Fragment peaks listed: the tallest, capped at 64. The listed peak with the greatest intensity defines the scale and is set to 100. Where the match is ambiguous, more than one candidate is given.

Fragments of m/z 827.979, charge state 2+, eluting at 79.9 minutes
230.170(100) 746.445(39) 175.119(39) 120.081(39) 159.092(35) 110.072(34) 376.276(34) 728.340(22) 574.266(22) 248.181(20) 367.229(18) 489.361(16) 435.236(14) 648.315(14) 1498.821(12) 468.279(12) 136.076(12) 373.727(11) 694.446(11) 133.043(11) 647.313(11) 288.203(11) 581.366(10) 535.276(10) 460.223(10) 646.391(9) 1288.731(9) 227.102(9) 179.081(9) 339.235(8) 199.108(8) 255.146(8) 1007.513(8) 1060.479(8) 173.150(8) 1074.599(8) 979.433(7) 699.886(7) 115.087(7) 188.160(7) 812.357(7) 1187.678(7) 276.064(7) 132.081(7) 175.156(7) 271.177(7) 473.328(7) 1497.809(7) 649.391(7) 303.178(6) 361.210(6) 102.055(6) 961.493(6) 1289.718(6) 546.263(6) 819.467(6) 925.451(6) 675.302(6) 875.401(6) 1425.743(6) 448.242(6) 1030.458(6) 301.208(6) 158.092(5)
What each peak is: cleaved tag at 230.170, y1+ at 175.119, W immonium at 159.092, H immonium at 110.072, b1+ at 367.229, b2+ at 468.279, b4+ at 694.446, y2+ at 288.203, b3+ at 581.366, y6+ at 646.391, y11+ at 1288.731, a1+ at 339.235, y9+ at 1074.599, y10+ at 1187.678, y2-NH3+ at 271.177, E immonium at 102.055, y8+ at 961.493, parent-NH3++ at 819.467, y1-NH3+ at 158.092
Proposed sequence: (+229.16)-HTILWESASLLR 0.99
PTMs: a TMT 6/10/11-plex tag on the N-terminus | Theoretical neutral mass: 1653.9405 Da | Explained intensity: 41% | Backbone bonds with an ion: 7 of 11 | From protein: Complement C3 (C3, A0ABI8ASK7) | Protein positions: 1387-1398 | Taxon: Felis catus | Order not fixed by the main ion series: W5-E6, S7-L10

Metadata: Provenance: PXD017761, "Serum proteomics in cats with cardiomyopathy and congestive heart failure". The sample under study is from Felis catus. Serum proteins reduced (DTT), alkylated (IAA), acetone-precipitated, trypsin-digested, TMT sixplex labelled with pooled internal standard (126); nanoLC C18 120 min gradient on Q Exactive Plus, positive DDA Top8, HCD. Sample details: material: serum. Digested with trypsin.